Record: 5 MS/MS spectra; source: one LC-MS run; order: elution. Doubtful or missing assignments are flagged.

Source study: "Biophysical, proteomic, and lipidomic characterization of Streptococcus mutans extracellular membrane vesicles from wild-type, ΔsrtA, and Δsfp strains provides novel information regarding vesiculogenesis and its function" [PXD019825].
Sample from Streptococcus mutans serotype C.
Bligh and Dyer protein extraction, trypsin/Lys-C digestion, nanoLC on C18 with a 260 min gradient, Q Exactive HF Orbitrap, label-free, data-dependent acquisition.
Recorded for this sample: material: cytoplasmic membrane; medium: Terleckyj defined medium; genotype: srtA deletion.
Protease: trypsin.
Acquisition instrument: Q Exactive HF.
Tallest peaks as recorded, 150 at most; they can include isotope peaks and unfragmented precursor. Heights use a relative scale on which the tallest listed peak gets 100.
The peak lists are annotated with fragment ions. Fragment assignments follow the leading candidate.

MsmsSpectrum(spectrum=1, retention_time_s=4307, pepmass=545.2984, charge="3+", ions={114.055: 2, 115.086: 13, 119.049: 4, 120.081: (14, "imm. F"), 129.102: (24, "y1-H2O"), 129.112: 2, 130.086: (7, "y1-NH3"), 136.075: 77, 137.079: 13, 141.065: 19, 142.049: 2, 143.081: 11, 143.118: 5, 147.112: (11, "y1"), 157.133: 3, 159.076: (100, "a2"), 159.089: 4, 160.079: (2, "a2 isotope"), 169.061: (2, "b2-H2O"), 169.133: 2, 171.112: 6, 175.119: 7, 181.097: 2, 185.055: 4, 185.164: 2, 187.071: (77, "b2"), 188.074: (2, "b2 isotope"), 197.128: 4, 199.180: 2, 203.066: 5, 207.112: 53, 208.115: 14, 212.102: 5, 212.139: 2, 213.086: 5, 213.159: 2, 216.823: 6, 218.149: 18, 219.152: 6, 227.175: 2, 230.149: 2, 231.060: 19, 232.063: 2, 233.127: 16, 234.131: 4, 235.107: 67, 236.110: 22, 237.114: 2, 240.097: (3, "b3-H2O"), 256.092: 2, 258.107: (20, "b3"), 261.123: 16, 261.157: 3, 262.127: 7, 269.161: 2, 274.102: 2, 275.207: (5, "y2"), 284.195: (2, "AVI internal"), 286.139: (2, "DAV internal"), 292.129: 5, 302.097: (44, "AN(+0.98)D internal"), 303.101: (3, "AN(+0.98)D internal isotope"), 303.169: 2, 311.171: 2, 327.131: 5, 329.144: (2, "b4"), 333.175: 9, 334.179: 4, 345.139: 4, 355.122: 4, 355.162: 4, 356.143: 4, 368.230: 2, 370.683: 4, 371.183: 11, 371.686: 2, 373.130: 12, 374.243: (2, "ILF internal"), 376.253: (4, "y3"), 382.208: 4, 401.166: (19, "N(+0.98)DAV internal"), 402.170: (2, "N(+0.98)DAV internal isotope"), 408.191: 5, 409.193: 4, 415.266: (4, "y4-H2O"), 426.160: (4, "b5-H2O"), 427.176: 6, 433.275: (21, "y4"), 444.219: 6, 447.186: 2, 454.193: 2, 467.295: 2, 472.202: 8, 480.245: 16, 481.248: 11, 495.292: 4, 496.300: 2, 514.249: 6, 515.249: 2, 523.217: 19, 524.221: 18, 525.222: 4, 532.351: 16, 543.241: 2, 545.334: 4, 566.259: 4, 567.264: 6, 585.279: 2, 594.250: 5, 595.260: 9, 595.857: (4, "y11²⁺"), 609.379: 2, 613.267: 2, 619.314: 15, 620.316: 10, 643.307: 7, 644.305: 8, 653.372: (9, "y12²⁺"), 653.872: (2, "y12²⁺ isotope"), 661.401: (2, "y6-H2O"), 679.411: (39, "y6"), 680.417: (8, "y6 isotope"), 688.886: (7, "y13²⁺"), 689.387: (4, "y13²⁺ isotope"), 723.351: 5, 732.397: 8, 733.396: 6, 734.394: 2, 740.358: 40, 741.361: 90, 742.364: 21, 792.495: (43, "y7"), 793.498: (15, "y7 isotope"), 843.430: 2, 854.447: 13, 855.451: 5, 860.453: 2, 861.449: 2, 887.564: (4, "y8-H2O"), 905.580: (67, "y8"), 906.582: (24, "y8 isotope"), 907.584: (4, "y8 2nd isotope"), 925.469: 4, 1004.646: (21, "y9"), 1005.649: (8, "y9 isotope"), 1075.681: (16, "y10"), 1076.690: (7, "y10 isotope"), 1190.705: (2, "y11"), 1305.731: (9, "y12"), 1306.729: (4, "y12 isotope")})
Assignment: DAAAN(+0.98)DAVILFVGTKK
Assignment confidence: 99%
Formula: C73H120N18O24
Precursor mass error: +0.7 ppm

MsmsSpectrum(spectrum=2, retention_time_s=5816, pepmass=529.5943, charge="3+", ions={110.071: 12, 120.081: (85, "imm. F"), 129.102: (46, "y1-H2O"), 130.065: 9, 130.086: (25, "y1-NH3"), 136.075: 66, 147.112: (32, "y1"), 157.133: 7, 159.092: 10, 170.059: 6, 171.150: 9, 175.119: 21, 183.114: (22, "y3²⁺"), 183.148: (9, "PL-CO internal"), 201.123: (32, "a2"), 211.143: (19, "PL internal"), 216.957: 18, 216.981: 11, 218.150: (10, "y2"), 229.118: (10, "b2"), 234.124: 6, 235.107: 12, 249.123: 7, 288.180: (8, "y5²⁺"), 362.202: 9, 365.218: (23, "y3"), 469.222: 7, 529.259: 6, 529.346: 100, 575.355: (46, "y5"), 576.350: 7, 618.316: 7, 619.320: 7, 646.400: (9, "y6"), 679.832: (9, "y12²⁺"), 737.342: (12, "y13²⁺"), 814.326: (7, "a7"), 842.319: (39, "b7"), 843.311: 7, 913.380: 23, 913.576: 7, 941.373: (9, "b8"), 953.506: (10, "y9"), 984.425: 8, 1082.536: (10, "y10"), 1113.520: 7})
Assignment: LDFEEGEVAPLFAK with a sodium ion in place of a proton (+21.982 Da) (unlocalised)
Assignment confidence: 90%

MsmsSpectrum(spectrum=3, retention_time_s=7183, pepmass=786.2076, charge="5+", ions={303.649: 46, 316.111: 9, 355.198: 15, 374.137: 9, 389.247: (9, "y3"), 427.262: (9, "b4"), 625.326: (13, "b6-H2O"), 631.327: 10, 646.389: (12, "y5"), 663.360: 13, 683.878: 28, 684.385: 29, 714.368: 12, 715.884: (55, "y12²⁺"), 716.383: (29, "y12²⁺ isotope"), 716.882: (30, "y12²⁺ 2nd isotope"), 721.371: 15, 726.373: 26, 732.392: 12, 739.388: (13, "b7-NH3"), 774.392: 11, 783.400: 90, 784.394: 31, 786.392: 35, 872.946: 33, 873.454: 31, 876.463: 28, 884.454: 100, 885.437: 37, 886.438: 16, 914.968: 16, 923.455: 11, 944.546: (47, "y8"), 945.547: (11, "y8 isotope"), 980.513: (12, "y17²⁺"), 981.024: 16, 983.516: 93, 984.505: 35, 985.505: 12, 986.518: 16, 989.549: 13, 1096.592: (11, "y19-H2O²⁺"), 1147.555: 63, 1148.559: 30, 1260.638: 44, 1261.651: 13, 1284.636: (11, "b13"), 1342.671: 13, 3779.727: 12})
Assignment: QKAVDTLGEEAAAVFDAHLMVLADPEM(+15.99)IGQIKETIR isolated at M+1
Assignment confidence: 60%
Runners-up: anything else (40%)

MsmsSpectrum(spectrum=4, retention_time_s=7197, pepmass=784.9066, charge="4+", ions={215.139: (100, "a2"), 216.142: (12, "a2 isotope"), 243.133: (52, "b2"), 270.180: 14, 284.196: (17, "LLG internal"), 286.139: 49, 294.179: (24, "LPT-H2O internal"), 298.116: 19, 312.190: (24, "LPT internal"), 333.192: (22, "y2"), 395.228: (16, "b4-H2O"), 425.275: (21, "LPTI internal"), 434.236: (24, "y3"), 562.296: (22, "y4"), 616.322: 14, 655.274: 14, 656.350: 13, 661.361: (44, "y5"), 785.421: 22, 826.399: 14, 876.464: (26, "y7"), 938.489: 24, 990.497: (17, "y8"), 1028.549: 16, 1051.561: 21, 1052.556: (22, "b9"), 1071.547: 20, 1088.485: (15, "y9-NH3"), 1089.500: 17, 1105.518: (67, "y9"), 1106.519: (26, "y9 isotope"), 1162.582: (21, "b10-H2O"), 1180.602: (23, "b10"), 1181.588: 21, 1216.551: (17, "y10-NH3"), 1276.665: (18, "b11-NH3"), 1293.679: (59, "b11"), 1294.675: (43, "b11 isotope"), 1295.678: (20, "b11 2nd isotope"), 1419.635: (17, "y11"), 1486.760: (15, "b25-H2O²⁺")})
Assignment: ELLGLQNHFQLPTIIWQDNSQVQTWK
Assignment confidence: 90%
Formula: C144H218N38O41
Precursor mass error: -5.4 ppm
Peptide ends: one end was not made by the enzyme

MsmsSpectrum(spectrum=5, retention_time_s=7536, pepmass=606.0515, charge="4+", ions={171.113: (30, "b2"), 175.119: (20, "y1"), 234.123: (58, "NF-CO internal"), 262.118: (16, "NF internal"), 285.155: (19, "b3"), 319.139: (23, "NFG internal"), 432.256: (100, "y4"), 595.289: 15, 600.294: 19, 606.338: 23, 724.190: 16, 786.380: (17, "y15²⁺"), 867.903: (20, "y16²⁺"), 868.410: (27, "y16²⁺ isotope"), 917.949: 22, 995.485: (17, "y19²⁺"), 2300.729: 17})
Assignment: AVNFGVVYGISDFGLANNLGISR with a calcium ion in place of two protons (+37.947 Da) (unlocalised)
Assignment confidence: 40%
Runners-up: anything else (60%)